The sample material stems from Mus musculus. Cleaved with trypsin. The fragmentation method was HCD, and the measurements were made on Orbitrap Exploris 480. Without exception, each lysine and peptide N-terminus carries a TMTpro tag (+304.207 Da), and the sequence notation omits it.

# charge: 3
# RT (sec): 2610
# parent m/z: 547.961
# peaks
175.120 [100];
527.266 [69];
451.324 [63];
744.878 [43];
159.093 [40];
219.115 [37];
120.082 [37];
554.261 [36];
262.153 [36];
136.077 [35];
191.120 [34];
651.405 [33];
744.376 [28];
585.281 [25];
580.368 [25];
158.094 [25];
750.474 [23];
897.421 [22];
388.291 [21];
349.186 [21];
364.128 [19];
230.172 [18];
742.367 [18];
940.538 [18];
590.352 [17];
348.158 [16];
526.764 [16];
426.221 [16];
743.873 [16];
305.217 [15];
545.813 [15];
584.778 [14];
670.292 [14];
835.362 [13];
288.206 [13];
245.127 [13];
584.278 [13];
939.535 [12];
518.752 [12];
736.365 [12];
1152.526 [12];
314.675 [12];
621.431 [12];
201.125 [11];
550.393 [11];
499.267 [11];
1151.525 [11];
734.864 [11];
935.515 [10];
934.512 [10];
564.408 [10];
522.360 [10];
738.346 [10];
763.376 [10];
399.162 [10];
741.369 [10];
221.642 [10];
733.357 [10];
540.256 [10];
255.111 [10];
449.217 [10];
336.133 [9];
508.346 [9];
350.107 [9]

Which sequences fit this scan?
* GLDRVQDEYSR (confident, 99%)

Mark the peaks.
175.120 [y1], 262.153 [y2], 554.261 [y4], 526.764 [y8++], 584.278 [y9++], 590.352 [b3], 158.094 [y1-NH3], 245.127 [y2-NH3], 499.267 [internal DRVQ], 136.077 [immonium Y], 305.217 [whole tag], 584.778 [y9++ 13C]

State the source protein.
Synaptic vesicle glycoprotein 2A (Sv2a, Q9JIS5), residues 33 to 43.